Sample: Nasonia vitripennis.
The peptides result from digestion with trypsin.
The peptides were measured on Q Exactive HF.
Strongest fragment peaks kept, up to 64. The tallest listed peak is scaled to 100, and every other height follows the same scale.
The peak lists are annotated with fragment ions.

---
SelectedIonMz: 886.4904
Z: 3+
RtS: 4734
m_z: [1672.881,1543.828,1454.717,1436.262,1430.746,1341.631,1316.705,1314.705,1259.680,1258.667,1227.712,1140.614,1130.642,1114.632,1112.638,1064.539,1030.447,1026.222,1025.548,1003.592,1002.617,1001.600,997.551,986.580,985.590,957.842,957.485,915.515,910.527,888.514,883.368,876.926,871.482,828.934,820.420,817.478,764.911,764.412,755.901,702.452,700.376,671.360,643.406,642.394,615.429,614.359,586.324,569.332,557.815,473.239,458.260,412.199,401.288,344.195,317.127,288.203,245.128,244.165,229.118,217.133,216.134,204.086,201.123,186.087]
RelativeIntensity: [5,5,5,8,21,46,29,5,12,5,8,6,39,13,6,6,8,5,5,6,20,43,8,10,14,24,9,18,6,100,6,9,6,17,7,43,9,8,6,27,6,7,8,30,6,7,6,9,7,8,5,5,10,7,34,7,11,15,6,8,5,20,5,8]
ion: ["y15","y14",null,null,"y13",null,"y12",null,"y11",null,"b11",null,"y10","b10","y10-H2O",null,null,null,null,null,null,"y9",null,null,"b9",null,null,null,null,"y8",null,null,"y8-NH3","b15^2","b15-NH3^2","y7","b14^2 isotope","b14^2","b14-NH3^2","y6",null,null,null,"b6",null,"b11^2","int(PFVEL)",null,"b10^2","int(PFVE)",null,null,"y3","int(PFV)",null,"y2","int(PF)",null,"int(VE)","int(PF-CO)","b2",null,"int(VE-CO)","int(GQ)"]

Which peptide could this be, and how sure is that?
SKKGQLPFVELNGEEIADSTIILR - 0.99

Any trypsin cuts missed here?
The missed-cleavage count is 2, with no cut after K2 and K3.